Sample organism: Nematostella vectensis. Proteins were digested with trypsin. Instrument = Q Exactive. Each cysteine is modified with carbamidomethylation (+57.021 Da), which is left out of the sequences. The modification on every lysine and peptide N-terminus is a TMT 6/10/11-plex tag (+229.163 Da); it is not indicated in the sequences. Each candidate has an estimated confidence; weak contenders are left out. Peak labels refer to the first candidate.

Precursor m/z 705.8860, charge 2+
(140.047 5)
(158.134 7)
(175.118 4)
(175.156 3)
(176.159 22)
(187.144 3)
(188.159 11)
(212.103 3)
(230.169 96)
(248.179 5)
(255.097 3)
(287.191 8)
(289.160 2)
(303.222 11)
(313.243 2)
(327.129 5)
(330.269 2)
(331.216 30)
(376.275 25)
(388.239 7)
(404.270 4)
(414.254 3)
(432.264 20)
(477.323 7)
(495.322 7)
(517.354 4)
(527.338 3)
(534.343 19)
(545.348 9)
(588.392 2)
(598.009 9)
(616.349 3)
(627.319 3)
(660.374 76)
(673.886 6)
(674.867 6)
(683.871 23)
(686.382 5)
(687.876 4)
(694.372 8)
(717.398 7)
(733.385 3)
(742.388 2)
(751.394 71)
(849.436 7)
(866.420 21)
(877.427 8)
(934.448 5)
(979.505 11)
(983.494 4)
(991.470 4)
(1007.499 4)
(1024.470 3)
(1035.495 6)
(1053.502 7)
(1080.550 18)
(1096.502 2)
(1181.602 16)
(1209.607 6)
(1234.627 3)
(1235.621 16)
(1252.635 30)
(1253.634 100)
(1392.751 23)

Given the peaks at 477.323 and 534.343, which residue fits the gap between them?
With a residue mass of 57.021, glycine (G) matches the gap of 57.020.

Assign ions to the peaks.
whole tag at 230.169; a1+ at 303.222; b1+ at 331.216; y1+ at 376.275; a2+ at 404.270; b2-H2O+ at 414.254; b2+ at 432.264; y2+ at 477.323; a3+ at 517.354; b3-H2O+ at 527.338; y3+ at 534.343; b3+ at 545.348; b4+ at 660.374; y4+ at 694.372; b5+ at 717.398; y5-H2O+ at 733.385; y5+ at 751.394; a6+ at 849.436; y6+ at 866.420; b6+ at 877.427; b7+ at 934.448; y7+ at 979.505; a8+ at 1007.499; b8+ at 1035.495; y8+ at 1080.550

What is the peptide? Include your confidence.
{"TTLDGCGTK": 0.99}

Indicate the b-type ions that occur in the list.
b1, b2, b3, b4, b5, b6, b7 and b8.

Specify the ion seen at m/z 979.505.
The peak at m/z 979.505 belongs to y7+, i.e. the last 7 residues (LDGCGTK), charge 1+.

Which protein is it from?
Uncharacterized protein (NEMVEDRAFT_v1g245497, A7SIK0), residues 544 to 552.